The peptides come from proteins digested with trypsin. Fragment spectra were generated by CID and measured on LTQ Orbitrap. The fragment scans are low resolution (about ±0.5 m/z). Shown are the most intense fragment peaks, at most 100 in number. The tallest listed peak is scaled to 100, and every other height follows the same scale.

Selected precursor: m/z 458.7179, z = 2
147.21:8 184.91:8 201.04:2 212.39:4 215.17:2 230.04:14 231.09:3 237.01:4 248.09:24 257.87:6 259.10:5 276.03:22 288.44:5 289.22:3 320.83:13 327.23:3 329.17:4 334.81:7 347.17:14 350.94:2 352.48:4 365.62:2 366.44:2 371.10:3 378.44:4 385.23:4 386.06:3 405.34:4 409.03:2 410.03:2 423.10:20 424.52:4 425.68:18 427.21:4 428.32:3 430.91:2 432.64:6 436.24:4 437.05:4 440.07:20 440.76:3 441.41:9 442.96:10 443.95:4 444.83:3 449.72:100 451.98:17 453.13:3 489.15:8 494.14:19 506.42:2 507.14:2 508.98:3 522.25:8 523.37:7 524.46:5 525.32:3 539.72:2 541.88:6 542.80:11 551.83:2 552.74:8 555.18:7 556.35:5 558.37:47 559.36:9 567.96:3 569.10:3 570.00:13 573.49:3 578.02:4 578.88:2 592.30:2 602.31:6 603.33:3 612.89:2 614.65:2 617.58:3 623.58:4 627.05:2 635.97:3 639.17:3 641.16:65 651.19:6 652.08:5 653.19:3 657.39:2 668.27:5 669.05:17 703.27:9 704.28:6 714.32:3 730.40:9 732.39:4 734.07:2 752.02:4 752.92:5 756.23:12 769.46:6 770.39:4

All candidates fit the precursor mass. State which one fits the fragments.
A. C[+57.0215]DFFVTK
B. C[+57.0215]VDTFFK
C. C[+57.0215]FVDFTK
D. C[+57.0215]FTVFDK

A (C[+57.0215]DFFVTK).

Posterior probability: 99%
Assigned peaks: 230.04 = y(2)-18, 248.09 = y(2), 257.87 = b(2)-18, 276.03 = b(2), 347.17 = y(3), 423.10 = b(3), 449.72 = precursor-18^2+, 494.14 = y(4), 570.00 = b(4), 641.16 = y(5), 651.19 = b(5)-18, 669.05 = b(5), 756.23 = y(6)